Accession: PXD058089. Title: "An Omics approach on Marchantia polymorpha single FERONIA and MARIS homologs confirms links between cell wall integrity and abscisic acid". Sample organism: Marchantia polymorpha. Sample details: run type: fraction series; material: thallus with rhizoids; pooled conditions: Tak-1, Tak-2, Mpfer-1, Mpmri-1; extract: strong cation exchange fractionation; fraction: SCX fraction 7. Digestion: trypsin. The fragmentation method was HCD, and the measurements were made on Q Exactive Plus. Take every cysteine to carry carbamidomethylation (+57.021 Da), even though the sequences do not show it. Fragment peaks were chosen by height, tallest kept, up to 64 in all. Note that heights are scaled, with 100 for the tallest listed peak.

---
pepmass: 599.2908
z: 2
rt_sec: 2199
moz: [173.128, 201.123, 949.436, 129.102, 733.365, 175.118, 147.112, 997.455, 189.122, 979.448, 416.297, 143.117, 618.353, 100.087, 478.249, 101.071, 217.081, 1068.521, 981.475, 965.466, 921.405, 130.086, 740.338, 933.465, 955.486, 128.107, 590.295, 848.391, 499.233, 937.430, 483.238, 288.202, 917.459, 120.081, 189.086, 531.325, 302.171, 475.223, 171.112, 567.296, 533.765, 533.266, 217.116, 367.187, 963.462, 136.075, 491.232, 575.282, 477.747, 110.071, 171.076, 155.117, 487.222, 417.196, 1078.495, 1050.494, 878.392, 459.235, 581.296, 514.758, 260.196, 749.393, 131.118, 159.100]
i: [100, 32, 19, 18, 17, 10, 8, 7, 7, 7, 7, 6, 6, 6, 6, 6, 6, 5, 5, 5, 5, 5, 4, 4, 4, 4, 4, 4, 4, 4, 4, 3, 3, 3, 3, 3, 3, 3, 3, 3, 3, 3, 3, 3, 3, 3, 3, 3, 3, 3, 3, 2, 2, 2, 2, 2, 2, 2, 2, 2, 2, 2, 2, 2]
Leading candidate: TVTDM(+31.99)SDKLR
Confidence: 90%
Runners-up: nothing close
Elemental formula: C47H84N14O20S
Theoretical neutral mass: 1196.5707 Da
Precursor mass error: -3.0 ppm
Explained intensity: 47%
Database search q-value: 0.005
From protein: Uncharacterized protein (MARPO_0112s0050, A0A2R6WC40)
Precursor neutral mass: 1196.567 Da
Peak identities:
173.128 a2
175.118 y1
189.086 internal TD-28
201.123 b2
217.081 internal TD
288.202 y2
302.171 b3
416.297 y3
417.196 b4
499.233 y8^2+
531.325 y4
618.353 y5
878.392 y7-18
979.448 y8-18
997.455 y8